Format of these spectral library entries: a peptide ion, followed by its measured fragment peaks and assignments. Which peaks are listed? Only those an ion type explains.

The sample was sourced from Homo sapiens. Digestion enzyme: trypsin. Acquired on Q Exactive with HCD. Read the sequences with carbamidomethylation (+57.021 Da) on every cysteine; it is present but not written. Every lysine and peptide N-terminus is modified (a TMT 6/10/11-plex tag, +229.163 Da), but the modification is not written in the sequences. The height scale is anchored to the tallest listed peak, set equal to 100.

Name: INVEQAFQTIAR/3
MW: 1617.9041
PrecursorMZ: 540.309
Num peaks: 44
120.081 47 immonium F
158.092 6 y1-NH3+
175.119 22 y1+
187.144 5 int TI-CO
200.103 2 int QA
212.103 6 int QT-H2O
215.139 3 int TI
229.129 11 y2-NH3+
230.113 5 int QT
230.170 20 intact tag
240.098 8 int EQ-H2O
246.156 10 y2+
258.108 3 int EQ
276.134 10 int FQ
285.671 4 y5-H2O++
315.259 10 a1+
342.213 3 y3-NH3+
343.254 23 b1+
347.171 4 int QAF
359.171 5 int FQT-H2O
359.240 9 y3+
377.181 4 int FQT
429.302 6 a2+
443.259 2 y4-NH3+
448.219 2 int AFQT
457.297 100 b2+
458.753 2 y8-H2O++
460.288 30 y4+
528.371 32 a3+
556.366 71 b3+
570.336 6 y5-H2O+
571.318 11 y5-NH3+
588.346 31 y5+
657.413 10 a4+
685.408 48 b4+
717.404 3 y6-H2O+
735.415 31 y6+
785.471 5 a5+
806.452 23 y7+
813.467 21 b5+
856.509 3 a6+
884.504 11 b6+
917.488 5 y8-NH3+
934.511 11 y8+
Posterior probability: 99%